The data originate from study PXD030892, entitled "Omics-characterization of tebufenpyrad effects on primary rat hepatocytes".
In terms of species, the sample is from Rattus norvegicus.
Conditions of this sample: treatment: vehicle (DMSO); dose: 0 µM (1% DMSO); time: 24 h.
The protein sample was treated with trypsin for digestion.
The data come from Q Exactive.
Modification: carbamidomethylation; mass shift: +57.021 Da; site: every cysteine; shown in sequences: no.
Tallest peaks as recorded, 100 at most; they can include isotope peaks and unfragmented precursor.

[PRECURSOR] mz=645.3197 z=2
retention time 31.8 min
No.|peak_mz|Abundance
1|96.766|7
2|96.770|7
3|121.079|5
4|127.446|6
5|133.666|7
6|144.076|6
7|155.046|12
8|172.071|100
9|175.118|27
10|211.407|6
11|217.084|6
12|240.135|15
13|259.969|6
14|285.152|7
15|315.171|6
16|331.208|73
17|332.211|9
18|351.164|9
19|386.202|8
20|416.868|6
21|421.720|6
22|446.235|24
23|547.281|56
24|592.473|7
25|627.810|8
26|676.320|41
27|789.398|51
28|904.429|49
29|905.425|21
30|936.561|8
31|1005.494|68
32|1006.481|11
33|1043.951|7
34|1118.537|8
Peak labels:
y1: 175.118
y3: 331.208
y4: 446.235
y5: 547.281
y6: 676.320
y7: 789.398
y8: 904.429
b2: 172.071
b3: 285.152
b4: 386.202
b2-17: 155.046
a2: 144.076
y3+i: 332.211
y8+i: 905.425
Candidate sequences:
- GNLTDLETN[+0.9840]GVR	secure, 99%
PTMs: deamidation on N9 | Calculated monoisotopic mass: 1288.6259 Da | Cleavages seen: 9 of 11 | Taxon: Rattus norvegicus | Measured neutral mass: 1288.625 Da